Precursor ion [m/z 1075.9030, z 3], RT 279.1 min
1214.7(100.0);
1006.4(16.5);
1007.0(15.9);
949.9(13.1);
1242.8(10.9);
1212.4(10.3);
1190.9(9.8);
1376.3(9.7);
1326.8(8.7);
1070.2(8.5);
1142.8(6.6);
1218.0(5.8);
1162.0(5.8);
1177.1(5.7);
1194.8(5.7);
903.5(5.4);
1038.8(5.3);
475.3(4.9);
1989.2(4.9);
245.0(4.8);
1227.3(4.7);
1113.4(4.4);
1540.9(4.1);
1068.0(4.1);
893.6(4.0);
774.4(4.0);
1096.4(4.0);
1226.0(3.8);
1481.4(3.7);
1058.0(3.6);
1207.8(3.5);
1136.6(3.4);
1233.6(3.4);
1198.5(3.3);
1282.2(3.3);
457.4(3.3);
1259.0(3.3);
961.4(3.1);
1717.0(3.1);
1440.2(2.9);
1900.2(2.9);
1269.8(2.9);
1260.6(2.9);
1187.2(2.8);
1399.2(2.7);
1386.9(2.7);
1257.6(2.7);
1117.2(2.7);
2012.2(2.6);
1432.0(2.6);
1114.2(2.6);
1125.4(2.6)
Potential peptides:
1. APIFQVADVGIVADILEFLPELTEAVEQAK (strong, 90%)
PTMs: none
Elemental formula: C149H237N33O46
Monoisotopic mass: 3224.7220 Da
Precursor mass error: -10.8 ppm
Matched intensity: 47%
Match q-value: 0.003
Protein match: Electron transfer flavoprotein alpha subunit (dsmv_2948, S7UZP0)
Precursor neutral mass: 3224.687 Da
Order not fixed by the main ion series: A1-F4, Q5-I11, V12-I15, L16-F18, P20-T23, E24-V26, E27-K30
Peaks accounted for: y4 475.3, y7 774.4, b18++ 949.9, b19++ 1006.4, y19++ 1058.0, precursor-H2O+++ 1070.2, y11 1214.7, b24-H2O++ 1282.2, b26++ 1376.3, y26++ 1399.2, y15 1717.0, b19 2012.2

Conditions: The sample is from Desulfococcus multivorans DSM 2059. Protein digestion was performed with trypsin. Instrument = Bruker Daltonics amaZon series. The fragment scans are low resolution (about ±0.5 m/z).